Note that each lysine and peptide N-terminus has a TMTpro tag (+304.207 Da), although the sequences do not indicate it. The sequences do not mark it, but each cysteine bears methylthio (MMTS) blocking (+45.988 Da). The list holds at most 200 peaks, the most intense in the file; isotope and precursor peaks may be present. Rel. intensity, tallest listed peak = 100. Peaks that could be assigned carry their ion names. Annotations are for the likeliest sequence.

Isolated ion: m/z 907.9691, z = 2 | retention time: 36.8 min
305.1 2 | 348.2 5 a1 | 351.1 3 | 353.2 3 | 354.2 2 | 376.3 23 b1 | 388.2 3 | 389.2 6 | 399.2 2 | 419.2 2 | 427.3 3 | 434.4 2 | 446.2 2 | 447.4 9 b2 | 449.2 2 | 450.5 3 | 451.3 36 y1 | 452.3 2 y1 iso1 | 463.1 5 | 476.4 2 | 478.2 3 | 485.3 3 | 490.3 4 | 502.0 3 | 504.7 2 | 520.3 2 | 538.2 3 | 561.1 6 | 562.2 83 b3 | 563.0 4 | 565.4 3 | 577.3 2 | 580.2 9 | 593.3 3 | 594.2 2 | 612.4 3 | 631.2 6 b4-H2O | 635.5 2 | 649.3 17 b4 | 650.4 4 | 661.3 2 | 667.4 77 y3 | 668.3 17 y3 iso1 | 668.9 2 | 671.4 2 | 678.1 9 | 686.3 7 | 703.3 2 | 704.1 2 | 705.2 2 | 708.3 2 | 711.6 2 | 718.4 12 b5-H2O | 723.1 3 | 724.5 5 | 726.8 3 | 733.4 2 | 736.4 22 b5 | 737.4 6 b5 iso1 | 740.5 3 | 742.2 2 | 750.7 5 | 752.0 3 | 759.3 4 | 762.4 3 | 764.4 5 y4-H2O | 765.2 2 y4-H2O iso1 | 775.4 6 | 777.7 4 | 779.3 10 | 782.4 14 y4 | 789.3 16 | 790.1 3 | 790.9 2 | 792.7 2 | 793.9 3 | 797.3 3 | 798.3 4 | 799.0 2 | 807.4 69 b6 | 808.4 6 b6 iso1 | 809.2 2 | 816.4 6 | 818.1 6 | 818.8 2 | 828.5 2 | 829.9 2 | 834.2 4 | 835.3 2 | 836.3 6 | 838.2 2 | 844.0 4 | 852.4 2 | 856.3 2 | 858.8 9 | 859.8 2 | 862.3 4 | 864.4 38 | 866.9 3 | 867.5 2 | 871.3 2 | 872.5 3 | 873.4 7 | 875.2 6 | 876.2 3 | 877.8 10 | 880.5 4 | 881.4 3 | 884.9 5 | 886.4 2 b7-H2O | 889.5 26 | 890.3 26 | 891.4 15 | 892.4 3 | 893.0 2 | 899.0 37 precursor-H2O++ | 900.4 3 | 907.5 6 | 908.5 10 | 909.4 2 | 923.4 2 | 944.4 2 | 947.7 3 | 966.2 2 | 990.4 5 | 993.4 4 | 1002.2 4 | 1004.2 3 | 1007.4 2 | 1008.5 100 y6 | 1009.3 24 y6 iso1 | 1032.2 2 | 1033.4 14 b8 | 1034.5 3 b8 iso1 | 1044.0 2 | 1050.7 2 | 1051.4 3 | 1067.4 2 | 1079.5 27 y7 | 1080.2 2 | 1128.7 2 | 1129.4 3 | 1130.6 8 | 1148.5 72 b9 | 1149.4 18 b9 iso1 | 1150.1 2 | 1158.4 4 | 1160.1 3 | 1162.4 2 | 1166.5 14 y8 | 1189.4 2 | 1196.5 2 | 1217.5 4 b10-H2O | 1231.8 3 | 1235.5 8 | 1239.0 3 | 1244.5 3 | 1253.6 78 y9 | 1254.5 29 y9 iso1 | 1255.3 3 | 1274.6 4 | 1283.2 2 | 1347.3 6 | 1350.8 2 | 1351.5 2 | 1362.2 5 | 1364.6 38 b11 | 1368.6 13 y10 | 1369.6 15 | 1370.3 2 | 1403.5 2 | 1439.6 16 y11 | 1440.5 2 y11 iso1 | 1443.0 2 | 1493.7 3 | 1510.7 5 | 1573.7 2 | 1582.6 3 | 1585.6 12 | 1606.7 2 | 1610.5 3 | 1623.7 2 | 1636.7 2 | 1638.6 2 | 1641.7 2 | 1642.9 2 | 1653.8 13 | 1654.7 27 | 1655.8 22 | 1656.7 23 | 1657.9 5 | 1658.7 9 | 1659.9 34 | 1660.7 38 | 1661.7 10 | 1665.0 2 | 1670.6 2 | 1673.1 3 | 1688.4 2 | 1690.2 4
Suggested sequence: AADSSAPEDSEK, very strong, 99%
Modifications: only the fixed ones
Elemental formula: C63[13C]14H125N15[15N]4O30
Error: +2.5 ppm
Share of listed intensity explained: 53%
Backbone bonds with an ion: 9 of 11
Taxon: Homo sapiens
Precursor neutral mass: 1813.924 Da
Stretches of unproven order: P7-E8, S10-E11

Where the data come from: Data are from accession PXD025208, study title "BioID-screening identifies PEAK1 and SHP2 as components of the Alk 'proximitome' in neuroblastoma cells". Sampled organism(s): Homo sapiens. Sample conditions: strain: neuroblastoma cell line expressing inducible ALK-BirA*; material: cells; extract: streptavidin pull-down of biotinylated proteins. Digestion of the proteins employed trypsin. Fragment spectra were generated by CID and measured on Orbitrap Fusion Lumos. Fragment masses are of low resolution, good to about 0.5 m/z.